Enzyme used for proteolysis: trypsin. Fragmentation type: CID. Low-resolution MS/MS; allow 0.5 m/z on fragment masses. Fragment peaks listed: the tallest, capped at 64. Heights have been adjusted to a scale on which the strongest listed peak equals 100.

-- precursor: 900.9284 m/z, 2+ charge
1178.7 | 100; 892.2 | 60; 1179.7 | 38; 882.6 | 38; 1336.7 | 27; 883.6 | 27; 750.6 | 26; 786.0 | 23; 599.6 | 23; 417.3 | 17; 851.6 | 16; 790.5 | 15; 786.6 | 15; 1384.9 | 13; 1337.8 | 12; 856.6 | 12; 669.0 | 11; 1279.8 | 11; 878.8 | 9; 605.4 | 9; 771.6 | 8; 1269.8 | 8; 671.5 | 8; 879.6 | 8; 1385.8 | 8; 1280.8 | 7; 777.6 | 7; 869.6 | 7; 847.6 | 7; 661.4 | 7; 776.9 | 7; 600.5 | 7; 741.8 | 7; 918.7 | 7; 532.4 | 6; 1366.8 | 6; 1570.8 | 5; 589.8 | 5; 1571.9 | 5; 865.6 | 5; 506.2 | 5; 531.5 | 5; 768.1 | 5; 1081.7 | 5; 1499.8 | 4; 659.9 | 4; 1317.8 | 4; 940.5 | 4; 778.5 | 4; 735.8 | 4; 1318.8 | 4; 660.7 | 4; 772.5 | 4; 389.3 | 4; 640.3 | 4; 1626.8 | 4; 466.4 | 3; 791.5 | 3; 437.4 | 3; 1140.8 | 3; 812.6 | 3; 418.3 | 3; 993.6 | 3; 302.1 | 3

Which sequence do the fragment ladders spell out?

In neutral form, the 2+ precursor at m/z 900.9284 has a mass of 1799.842 Da.

From a start of water plus a proton (19.018), the y ions read from the C-terminal end:
y ion 417.3: +398.3 = a gap, not read here
y ion 532.4: +115.1 = D
y ion 661.4: +129.0 = E
y ion 790.5: +129.1 = E
y ion 918.7: +128.2 = K/Q
y ion 1081.7: +163.0 = Y
y ion 1178.7: +97.0 = P
y ion 1279.8: +101.1 = T
y ion 1336.7: +56.9 = G
y ion 1499.8: +163.1 = Y
y ion 1570.8: +71.0 = A
From: last y ion; to: whole peptide (MH+); difference: 230.0 = a gap consistent with D + D, or E + T, or M + V

b series read N-terminus first; origin at a proton (1.007):
b ion 302.1: +301.1 = a gap consistent with D + W
b ion 1140.8: +838.7 = a gap, not read here
b ion 1269.8: +129.0 = E
b ion 1384.9: +115.1 = D
b ion 1626.8: +241.9 = a gap consistent with E + L/I, or K/Q + N
Mass difference, last b ion to MH+ minus H2O: 156.0 = R

That gives [gap 230.0]AYGTPY(K/Q)EED[gap 241.9]R; these steps do not settle the rest.

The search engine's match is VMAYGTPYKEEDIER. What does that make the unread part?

VM weighs 230.109, for the gap of 230.0.
IE weighs 242.127, for the gap of 241.9.
The whole peptide comes to 1799.840 Da, against 1799.842 measured.

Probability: 99%
What each peak is: 302.1 is b3+, 417.3 is y3+, 418.3 is y3+ M+1, 437.4 is a4+, 532.4 is y4+, 589.8 is y9++, 605.4 is b6-H2O+, 661.4 is y5+, 669.0 is y11++, 750.6 is y12++, 786.0 is y13++, 790.5 is y6+, 791.5 is y6+ M+1, 851.6 is y14++, 865.6 is b8-H2O+, 892.2 is prec-H2O++, 918.7 is y7+, 993.6 is b9-H2O+, 1081.7 is y8+, 1140.8 is b10+, 1178.7 is y9+, 1179.7 is y9+ M+1, 1269.8 is b11+, 1279.8 is y10+, 1280.8 is y10+ M+1, 1336.7 is y11+, 1337.8 is y11+ M+1, 1366.8 is b12-H2O+, 1384.9 is b12+, 1385.8 is b12+ M+1, 1499.8 is y12+, 1570.8 is y13+, 1571.9 is y13+ M+1, 1626.8 is b14+